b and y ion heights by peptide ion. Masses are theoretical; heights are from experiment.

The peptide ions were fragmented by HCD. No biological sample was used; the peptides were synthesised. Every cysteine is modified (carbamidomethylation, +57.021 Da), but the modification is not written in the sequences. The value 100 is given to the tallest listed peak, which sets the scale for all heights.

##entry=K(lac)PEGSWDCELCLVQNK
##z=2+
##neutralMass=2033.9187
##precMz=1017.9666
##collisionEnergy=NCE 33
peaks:
427.22: 100 (b3)
261.16: 89 (y2)
389.21: 79 (y3)
298.18: 68 (b2)
488.28: 62 (y4)
872.38: 37 (b7)
147.11: 35 (y1)
571.27: 28 (b5)
601.37: 22 (y5)
484.24: 20 (b4)
//

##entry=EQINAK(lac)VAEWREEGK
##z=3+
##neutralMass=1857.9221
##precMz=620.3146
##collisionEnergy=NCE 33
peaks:
1004.48: 100 (y8)
744.88: 87 (y12^2)
1103.55: 80 (y9)
652.34: 57 (y10^2)
804.40: 54 (y6)
687.85: 49 (y11^2)
258.11: 44 (b2)
552.28: 41 (y9^2)
933.44: 36 (y7)
801.42: 36 (y13^2)
204.13: 28 (y2)
502.74: 28 (y8^2)
147.11: 23 (y1)
1303.66: 18 (y10)
467.22: 18 (y7^2)
618.32: 13 (y5)
333.18: 9 (y3)
402.70: 8 (y6^2)
1374.70: 8 (y11)
556.27: 5 (b5)
856.92: 5 (b14^2)
462.22: 4 (y4)
1526.76: 4 (b12)
//

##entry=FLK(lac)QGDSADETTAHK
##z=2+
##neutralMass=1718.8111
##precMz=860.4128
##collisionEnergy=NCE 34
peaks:
1131.49: 100 (y11)
461.28: 75 (b3)
959.44: 33 (y9)
284.17: 29 (y2)
1259.55: 22 (y12)
1459.67: 17 (y13)
686.35: 15 (y6)
261.16: 15 (b2)
355.21: 14 (y3)
872.41: 13 (y8)
1074.47: 13 (y10)
557.30: 13 (y5)
456.26: 12 (y4)
730.34: 12 (y13^2)
801.37: 11 (y7)
//

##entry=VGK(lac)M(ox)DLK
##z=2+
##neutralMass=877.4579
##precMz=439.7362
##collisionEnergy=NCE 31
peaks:
779.40: 100 (y6)
260.20: 27 (y2)
147.11: 26 (y1)
157.10: 21 (b2)
722.38: 12 (y5)
357.21: 10 (b3)
619.28: 10 (b5)
522.26: 7 (y4)
361.69: 7 (y5^2)
375.22: 5 (y3)
504.25: 3 (b4)
310.14: 1 (b5^2)
732.36: 1 (b6)
390.20: 1 (y6^2)
//

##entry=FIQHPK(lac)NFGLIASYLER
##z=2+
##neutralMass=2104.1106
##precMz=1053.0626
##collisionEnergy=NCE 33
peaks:
1579.85: 100 (y13)
175.12: 47 (y1)
389.22: 37 (b3)
526.28: 35 (b4)
261.16: 31 (b2)
1021.57: 29 (y9)
1282.68: 24 (y11)
851.46: 24 (y7)
738.38: 17 (y6)
1168.64: 17 (y10)
790.43: 16 (y13^2)
667.34: 13 (y5)
1482.80: 12 (y12)
//

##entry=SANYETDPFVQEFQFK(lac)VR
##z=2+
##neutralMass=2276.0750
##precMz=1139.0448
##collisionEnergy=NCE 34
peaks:
1496.79: 100 (y11)
175.12: 47 (y1)
1153.60: 34 (y8)
273.12: 28 (b3)
896.50: 20 (y6)
1252.67: 16 (y9)
159.08: 14 (b2)
1025.54: 12 (y7)
436.18: 10 (b4)
474.30: 9 (y3)
749.43: 8 (y5)
1399.74: 7 (y10)
1712.86: 6 (y13)
274.19: 6 (y2)
1611.82: 6 (y12)
621.37: 6 (y4)
//

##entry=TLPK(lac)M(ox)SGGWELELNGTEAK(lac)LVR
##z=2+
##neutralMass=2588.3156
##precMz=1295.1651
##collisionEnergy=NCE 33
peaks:
1172.66: 100 (y10)
1301.71: 88 (y11)
1414.79: 81 (y12)
945.54: 79 (y8)
1059.58: 78 (y9)
1543.83: 59 (y13)
1930.99: 47 (y17)
175.12: 44 (y1)
658.42: 42 (y5)
1188.10: 38 (y20^2)
1843.95: 29 (y16)
787.47: 29 (y6)
387.27: 28 (y3)
1729.91: 22 (y14)
1786.93: 21 (y15)
587.39: 21 (y4)
888.51: 16 (y7)
215.14: 11 (b2)
274.19: 11 (y2)
1046.50: 9 (b9)
//